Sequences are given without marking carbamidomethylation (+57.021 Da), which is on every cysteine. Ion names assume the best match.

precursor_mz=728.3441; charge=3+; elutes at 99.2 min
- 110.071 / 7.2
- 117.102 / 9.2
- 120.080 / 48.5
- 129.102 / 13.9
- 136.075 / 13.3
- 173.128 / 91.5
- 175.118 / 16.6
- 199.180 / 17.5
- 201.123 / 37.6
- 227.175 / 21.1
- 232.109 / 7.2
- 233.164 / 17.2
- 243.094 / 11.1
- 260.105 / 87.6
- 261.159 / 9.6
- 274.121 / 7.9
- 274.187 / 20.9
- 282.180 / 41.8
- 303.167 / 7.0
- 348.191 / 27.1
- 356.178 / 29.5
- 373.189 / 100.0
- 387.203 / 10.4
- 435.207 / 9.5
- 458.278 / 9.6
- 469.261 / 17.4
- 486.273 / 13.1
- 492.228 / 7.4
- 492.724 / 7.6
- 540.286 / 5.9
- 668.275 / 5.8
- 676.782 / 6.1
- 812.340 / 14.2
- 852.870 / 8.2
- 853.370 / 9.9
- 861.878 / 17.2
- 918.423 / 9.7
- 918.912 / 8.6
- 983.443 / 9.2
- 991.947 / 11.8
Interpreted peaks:
110.071 Imm-H
120.080 Imm-F
173.128 a2
175.118 y1
201.123 b2
232.109 internal QM-CO
233.164 internal IF-CO
260.105 internal QM
261.159 internal IF
274.187 y2
348.191 b3
540.286 y4
812.340 y14^2
852.870 y15-H2O^2
853.370 y15-NH3^2
861.878 y15^2
918.423 y16^2
983.443 b9
991.947 y17^2
Top hit: SIFIVGVDNVSSQQMHEVR + a calcium ion in place of two protons (+37.947 Da) (site open) [tentative, 40%]
Observed mass: 2182.010 Da

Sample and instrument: The sample derives from Saccharomycopsis capsularis. Experimental condition: strain: CBS7262; material: cells; time: vegetative growth, 3 days; medium: YPD agar. The protease used was trypsin. Acquired on Q Exactive with HCD.